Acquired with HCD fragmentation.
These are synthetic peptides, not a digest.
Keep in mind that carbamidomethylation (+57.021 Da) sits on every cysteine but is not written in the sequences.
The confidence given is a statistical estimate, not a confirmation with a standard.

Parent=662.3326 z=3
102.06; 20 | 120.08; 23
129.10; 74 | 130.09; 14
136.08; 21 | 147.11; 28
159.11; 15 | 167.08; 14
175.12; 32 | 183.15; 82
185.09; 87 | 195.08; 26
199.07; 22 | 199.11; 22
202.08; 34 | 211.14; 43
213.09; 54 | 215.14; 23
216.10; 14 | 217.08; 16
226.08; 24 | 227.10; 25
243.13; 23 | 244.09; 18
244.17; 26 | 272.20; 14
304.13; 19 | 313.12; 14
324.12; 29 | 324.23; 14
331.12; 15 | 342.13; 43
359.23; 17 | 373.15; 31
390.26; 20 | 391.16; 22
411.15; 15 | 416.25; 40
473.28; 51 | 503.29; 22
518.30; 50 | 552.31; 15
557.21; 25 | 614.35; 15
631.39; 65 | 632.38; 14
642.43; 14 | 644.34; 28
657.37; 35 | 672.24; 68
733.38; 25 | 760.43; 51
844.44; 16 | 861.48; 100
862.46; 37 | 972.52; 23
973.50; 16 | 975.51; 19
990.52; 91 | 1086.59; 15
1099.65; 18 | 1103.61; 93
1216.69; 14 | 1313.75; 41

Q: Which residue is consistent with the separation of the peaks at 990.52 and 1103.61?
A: Delta = 113.09; match: leucine or isoleucine (L/I) (residue mass 113.08).

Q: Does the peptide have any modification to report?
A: None.

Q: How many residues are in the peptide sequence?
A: Length: 17 residues.

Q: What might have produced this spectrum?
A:
* DPESNEPILETEIQSRK (confidence 0.98)

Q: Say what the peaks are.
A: 147.11 (y1+) | 518.30 (y4+) | 631.39 (y5+) | 760.43 (y6+) | 861.48 (y7+) | 990.52 (y8+) | 1103.61 (y9+) | 552.31 (y9++) | 1216.69 (y10+) | 1313.75 (y11+) | 657.37 (y11++) | 213.09 (b2+) | 342.13 (b3+) | 672.24 (b6+) | 129.10 (y1-H2O+) | 130.09 (y1-NH3+) | 972.52 (y8-H2O+) | 973.50 (y8-NH3+) | 1086.59 (y9-NH3+) | 195.08 (b2-H2O+) | 324.12 (b3-H2O+) | 411.15 (b4-H2O+) | 185.09 (a2+) | 183.15 (int(PI-CO)) | 199.07 (int(ES-H2O)) | 199.11 (int(PE-CO)) | 202.08 (int(SN)) | 211.14 (int(PI)) | 215.14 (int(LE-CO)) | 216.10 (int(QS)) | 217.08 (int(ES)) | 226.08 (int(NE-H2O)) | 227.10 (int(PE)) | 243.13 (int(LE)) | 244.09 (int(NE)) | 313.12 (int(ESN-H2O)) | 324.23 (int(PIL)) | 331.12 (int(ESN)) | 102.06 (immonium E)

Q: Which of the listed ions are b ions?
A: b2, b3 and b6.

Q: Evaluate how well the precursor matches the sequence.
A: The theoretical m/z is 662.3322, which gives an error of +0.5 ppm.

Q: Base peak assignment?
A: The signal at m/z 861.48 corresponds to y7+, namely the last 7 residues (TEIQSRK), charge 1+.

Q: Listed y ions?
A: y1, y4, y5, y6, y7, y8, y9, y10 and y11.